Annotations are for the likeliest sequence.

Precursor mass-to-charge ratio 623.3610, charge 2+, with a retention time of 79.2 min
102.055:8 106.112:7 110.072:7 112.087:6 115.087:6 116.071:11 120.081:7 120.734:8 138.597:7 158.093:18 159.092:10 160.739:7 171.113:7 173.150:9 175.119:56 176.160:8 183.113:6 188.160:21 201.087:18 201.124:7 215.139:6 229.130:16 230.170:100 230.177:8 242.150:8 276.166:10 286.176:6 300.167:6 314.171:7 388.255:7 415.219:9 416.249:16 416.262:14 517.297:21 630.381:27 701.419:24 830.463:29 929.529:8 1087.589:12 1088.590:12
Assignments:
175.119: y1 +R
416.262: y4 +VAA
416.249: b1 +(+229.16)-W
517.297: b2 +T
630.381: b3 +L
701.419: b4 +A
830.463: b5 +E
929.529: b6 +V
158.093: y1-NH3
229.130: y2-NH3
300.167: y3-NH3
388.255: a1
171.113: int. VA
201.087: int. AE
215.139: int. TL
242.150: int. VAA
286.176: int. TLA
314.171: int. LAE
415.219: int. TLAE
102.055: immonium E
112.087: immonium R-NH3
159.092: immonium W
230.170: intact tag
Candidate peptides:
#1 (+229.16)-WTLAEVAAR | firm, 99%
Molecular formula: C54[13C]4H93N14[15N]O15; Theoretical neutral mass: 1244.7080 Da; Error: -0.5 ppm; Intensity explained: 74%; Backbone bonds with an ion: 7 of 8; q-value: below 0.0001; Measured neutral mass: 1244.707 Da; Residues whose order the peaks leave open: none

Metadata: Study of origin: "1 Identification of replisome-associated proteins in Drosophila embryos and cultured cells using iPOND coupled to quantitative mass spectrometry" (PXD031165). Species: Drosophila melanogaster. Recorded for this sample: material: whole embryos; time: 3-5 h after egg laying (post-MZT); extract: iPOND streptavidin pull-down of EdU-labelled nascent chromatin; multiplexed conditions: EdU pulse and thymidine chase replicates. The sample was digested using trypsin. Spectra were acquired by HCD fragmentation.